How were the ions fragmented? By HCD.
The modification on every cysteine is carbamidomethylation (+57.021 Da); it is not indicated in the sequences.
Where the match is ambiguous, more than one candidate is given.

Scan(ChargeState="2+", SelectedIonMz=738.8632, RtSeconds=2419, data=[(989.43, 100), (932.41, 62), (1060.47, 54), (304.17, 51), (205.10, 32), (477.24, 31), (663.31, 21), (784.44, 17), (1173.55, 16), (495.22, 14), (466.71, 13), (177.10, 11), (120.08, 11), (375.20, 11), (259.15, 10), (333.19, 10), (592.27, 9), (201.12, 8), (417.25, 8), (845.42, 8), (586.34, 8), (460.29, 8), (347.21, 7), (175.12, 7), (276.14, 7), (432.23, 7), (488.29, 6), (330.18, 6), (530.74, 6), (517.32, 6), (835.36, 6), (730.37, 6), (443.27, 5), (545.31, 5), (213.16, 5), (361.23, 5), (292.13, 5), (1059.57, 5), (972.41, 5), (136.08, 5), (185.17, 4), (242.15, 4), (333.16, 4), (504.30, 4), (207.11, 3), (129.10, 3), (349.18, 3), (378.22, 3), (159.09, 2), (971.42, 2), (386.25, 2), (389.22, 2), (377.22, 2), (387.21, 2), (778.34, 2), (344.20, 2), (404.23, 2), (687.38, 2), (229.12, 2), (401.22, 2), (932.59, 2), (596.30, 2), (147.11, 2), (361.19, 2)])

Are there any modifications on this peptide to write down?
The answer is no.

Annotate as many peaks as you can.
[(175.12, "y1+"), (349.18, "y3+"), (477.24, "y5+"), (592.27, "y6+"), (663.31, "y7+"), (778.34, "y8+"), (835.36, "y9+"), (932.41, "y10+"), (466.71, "y10++"), (989.43, "y11+"), (495.22, "y11++"), (1060.47, "y12+"), (1173.55, "y13+"), (205.10, "b2+"), (304.17, "b3+"), (417.25, "b4+"), (488.29, "b5+"), (545.31, "b6+"), (971.42, "y11-H2O+"), (972.41, "y11-NH3+"), (177.10, "a2+"), (460.29, "a5+"), (517.32, "a6+"), (185.17, "int VL-CO"), (213.16, "int VL"), (242.15, "int LAG"), (120.08, "imm F")]

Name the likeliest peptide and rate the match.
GFVLAGPGDADGASSR [0.99]

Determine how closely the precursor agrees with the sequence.
The m/z calculates to 738.8575, so the error is +7.7 ppm.

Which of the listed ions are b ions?
b2, b3, b4, b5 and b6.

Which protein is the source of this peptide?
Junctophilin-4 (JPH4, Q96JJ6), residues 194 to 209.

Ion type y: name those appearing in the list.
y1, y3, y5, y6, y7, y8, y9, y10, y11, y12 and y13.